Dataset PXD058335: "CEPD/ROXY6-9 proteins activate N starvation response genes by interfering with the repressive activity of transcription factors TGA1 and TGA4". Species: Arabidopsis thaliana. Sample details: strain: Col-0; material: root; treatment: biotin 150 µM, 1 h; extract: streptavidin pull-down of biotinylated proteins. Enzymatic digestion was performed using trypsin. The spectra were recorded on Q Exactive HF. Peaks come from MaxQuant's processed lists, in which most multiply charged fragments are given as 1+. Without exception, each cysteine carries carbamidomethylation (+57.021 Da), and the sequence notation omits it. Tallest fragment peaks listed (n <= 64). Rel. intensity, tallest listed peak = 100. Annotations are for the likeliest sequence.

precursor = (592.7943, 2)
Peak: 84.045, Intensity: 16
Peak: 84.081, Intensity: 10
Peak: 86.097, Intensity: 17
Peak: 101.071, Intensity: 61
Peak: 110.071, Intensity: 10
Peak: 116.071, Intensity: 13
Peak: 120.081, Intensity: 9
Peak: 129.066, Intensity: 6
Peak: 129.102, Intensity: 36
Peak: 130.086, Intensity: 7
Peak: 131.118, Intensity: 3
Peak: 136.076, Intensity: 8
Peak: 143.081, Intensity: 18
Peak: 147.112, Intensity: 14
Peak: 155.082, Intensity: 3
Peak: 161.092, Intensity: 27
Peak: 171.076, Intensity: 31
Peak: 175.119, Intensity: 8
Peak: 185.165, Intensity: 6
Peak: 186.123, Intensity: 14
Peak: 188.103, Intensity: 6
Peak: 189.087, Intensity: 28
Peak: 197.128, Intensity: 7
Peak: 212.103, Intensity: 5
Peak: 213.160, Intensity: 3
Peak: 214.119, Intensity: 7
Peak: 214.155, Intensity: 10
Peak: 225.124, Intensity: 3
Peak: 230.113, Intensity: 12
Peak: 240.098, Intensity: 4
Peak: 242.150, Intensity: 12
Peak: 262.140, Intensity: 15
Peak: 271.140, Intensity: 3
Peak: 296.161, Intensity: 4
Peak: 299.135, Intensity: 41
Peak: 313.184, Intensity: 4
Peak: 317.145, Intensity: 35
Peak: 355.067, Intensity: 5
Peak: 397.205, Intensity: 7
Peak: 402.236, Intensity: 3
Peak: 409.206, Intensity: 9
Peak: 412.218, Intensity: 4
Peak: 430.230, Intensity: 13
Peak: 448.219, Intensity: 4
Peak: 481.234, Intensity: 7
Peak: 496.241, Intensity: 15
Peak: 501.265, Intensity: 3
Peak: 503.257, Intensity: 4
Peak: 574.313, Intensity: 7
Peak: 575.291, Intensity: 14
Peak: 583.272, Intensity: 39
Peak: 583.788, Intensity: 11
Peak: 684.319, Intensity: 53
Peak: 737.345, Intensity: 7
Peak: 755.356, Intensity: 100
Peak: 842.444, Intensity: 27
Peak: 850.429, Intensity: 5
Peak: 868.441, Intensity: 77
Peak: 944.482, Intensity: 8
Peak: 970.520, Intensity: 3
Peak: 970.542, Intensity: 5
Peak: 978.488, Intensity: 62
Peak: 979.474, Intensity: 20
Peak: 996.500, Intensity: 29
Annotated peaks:
  147.11 y1
  262.14 y2
  409.21 y3
  496.24 y4
  583.27 y5
  684.32 y6
  755.36 y7
  868.44 y8
  996.50 y9
  189.09 b2
  317.15 b3
  430.23 b4
  501.27 b5
  129.10 y1-H2O
  130.09 y1-NH3
  737.35 y7-H2O
  850.43 y8-H2O
  978.49 y9-H2O
  979.47 y9-NH3
  171.08 b2-H2O
  299.14 b3-H2O
  412.22 b4-H2O
  161.09 a2
  402.24 a4
  583.79 precursor-H2O(2+)
  212.10 internal-TQ-H2O
  214.16 internal-QL-CO
  230.11 internal-TQ
  242.15 internal-QL
  313.18 internal-QLA
  84.05 immonium Q-NH3
  84.08 immonium K-NH3
  86.10 immonium L/I
  101.07 immonium Q
  120.08 immonium F
Proposed sequence: STQLATSSFDK
Probability correct: 99%
Lower-ranked matches: none found
PTMs: none; Elemental formula: C50H81N13O20; Calculated mass: 1183.5721 Da; Error: +1.7 ppm; Bonds covered: 9 of 10; Measured neutral mass: 1183.574 Da; Cleavage: one end was not made by the enzyme; Order not shown by the fragments: S1-T2